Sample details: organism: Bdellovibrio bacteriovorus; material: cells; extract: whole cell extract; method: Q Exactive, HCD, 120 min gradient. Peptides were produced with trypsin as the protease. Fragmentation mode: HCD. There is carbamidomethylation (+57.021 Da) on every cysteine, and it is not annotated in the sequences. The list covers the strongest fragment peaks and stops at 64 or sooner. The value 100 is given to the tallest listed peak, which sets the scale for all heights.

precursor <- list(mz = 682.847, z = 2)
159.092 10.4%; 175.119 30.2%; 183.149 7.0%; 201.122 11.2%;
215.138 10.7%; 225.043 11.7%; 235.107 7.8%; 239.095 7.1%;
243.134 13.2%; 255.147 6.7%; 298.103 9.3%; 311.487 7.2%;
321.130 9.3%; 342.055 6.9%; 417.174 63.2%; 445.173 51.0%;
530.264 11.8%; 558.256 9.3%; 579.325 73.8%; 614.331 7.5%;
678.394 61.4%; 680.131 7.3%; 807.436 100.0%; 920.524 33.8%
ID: (-17.03)-QADFIEVGYALR
Estimated probability: 99%
Close rivals: none found
PTMs: cyclisation to pyroglutamate on the N-terminus; Intensity explained: 84%; Bonds covered: 6 of 11; Precursor neutral mass: 1363.679 Da; Order not shown by the fragments: Q1-D3, G8-L11
Explained peaks:
y1: 175.119
internal IE-CO: 215.138
internal YA: 235.107
internal IE: 243.134
b3: 298.103
a4: 417.174
b4: 445.173
a5: 530.264
b5: 558.256
y5: 579.325
y6: 678.394
y7: 807.436
y8: 920.524